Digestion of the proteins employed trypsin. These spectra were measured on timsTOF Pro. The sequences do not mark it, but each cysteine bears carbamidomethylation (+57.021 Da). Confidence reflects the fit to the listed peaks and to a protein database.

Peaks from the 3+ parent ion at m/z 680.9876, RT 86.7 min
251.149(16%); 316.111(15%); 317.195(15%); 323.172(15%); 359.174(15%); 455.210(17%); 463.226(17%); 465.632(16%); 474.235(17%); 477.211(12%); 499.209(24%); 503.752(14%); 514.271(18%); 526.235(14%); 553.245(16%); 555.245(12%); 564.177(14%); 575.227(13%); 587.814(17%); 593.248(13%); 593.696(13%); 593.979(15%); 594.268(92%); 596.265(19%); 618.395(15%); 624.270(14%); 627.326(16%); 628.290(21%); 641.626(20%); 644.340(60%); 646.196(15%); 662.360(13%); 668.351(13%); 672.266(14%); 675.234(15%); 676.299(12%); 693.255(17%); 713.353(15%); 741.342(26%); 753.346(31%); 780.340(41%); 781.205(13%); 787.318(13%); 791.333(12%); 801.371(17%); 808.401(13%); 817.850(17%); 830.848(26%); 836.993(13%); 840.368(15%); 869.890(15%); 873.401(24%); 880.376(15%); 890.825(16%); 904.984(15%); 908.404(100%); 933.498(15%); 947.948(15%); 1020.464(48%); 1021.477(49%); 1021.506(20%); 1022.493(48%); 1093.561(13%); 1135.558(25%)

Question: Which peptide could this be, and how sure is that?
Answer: LHPDMWQIFDNPVDWK (99%)

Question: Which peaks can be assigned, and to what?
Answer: b2 = 251.149, b4 = 463.226, b5 = 594.268, y5 = 644.340, y6-NH3 = 741.342, b6 = 780.340, y7 = 873.401, b7 = 908.404, b15++ = 947.948, y8 = 1020.464, b8 = 1021.506

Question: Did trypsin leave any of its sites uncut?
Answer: Zero missed sites.

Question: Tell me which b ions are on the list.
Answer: b2, b4, b5, b6, b7, b8 and b15.

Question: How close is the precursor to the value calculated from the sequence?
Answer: Against the calculated m/z of 680.9927, the error is -7.5 ppm.